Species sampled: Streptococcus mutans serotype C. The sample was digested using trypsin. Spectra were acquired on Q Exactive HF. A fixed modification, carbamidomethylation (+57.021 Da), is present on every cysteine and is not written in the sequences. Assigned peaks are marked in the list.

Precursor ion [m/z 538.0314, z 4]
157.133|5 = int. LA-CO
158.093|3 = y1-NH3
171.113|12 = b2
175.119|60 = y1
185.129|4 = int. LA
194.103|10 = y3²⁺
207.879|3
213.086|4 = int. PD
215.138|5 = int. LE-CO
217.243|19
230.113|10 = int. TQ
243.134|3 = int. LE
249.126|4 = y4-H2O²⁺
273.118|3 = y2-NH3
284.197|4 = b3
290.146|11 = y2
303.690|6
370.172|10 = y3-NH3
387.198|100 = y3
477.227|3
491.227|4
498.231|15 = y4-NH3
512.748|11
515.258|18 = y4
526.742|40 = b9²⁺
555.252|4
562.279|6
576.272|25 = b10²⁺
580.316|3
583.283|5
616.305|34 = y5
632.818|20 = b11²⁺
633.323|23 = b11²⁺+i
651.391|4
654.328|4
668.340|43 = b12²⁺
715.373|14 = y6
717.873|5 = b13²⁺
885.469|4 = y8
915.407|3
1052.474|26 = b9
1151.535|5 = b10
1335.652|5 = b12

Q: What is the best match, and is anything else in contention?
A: GLLEDSHYHVLAVVTQPDR (99%)